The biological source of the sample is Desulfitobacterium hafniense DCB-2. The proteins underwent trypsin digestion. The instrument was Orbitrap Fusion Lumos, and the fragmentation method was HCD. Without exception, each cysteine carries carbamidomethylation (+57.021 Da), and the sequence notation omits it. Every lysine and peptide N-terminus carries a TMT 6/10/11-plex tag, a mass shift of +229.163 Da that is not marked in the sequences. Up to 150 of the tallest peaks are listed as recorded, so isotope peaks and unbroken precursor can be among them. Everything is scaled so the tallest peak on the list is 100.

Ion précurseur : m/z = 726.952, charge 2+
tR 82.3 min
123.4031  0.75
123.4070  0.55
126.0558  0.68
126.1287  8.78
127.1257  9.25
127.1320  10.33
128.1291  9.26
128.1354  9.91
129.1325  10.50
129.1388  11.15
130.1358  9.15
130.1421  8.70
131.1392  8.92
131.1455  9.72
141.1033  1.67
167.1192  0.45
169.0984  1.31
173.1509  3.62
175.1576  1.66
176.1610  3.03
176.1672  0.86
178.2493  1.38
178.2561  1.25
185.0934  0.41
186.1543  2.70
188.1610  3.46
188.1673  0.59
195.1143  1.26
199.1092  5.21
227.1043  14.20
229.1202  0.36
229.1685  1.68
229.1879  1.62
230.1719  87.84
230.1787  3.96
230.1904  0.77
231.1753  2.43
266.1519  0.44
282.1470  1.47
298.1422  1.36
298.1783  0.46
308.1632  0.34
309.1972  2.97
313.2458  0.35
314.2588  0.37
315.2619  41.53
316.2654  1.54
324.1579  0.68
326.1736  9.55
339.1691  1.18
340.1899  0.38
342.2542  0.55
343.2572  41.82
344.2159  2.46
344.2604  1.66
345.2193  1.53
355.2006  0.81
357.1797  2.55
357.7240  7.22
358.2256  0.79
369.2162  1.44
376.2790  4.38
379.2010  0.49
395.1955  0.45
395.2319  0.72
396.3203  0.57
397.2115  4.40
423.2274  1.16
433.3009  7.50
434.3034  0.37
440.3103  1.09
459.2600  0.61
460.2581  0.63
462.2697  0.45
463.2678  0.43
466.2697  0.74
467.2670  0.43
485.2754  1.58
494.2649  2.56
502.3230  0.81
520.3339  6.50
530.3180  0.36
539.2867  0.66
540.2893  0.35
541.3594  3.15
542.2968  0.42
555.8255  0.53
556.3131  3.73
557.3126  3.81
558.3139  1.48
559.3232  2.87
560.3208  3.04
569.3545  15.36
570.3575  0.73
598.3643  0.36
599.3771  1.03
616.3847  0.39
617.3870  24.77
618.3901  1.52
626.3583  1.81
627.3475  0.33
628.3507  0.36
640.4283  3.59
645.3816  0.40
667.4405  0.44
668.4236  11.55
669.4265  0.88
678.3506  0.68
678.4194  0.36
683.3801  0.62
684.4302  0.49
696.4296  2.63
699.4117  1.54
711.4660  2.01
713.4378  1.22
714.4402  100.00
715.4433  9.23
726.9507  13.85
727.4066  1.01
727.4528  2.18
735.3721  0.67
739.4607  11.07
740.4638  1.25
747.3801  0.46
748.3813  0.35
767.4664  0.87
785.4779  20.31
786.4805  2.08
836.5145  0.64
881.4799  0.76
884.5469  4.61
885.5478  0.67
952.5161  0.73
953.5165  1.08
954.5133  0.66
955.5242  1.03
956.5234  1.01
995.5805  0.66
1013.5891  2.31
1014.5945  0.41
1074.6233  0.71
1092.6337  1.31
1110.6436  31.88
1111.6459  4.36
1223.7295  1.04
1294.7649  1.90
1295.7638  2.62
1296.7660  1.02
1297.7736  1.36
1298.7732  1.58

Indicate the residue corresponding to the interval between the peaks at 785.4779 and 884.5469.
gap=99.0690; residue=valine (V); residue mass=99.0684

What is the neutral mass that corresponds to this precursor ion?
1451.889 Da, which is the difference m/z − 1.00728 multiplied by 2.

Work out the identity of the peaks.
376.2790: y1 | 433.3009: y2 | 520.3339: y3 | 617.3870: y4 | 714.4402: y5 | 357.7240: y5^2 | 785.4779: y6 | 884.5469: y7 | 1013.5891: y8 | 1110.6436: y9 | 555.8255: y9^2 | 343.2572: b1 | 440.3103: b2 | 569.3545: b3 | 668.4236: b4 | 739.4607: b5 | 836.5145: b6 | 502.3230: y3-H2O | 599.3771: y4-H2O | 696.4296: y5-H2O | 767.4664: y6-H2O | 995.5805: y8-H2O | 1092.6337: y9-H2O | 315.2619: a1 | 541.3594: a3 | 640.4283: a4 | 711.4660: a5 | 726.9507: precursor^2 | 141.1033: int. AP-CO | 167.1192: int. PP-CO | 169.0984: int. AP | 185.0934: int. PS | 195.1143: int. PP | 199.1092: int. PE-CO | 227.1043: int. PE | 229.1202: int. EV | 266.1519: int. APP | 282.1470: int. PPS | 308.1632: int. PEV-H2O | 326.1736: int. PEV | 339.1691: int. PPSG | 397.2115: int. PEVA | 494.2649: int. PEVAP | 230.1719: whole tag | 126.1287: reporter ion | 127.1257: reporter ion | 127.1320: reporter ion | 128.1291: reporter ion | 128.1354: reporter ion | 129.1325: reporter ion | 129.1388: reporter ion | 130.1358: reporter ion | 130.1421: reporter ion | 131.1392: reporter ion | 131.1455: reporter ion | 231.1753: whole tag 13C | 316.2654: a1 13C | 344.2604: b1 13C | 358.2256: y5^2 13C | 434.3034: y2 13C | 570.3575: b3 13C | 618.3901: y4 13C | 669.4265: b4 13C | 715.4433: y5 13C | 727.4528: precursor^2 13C | 740.4638: b5 13C | 786.4805: y6 13C | 885.5478: y7 13C | 1014.5945: y8 13C | 1111.6459: y9 13C

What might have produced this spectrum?
IPEVAPPSGK (0.99)

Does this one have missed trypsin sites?
It has none.

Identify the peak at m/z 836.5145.
The peak at m/z 836.5145 is b6: the first 6 residues (IPEVAP), charge 1+.

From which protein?
Glutamate synthase (NADPH), homotetrameric (Dhaf_3501, B8FQ58), residues 131 to 140.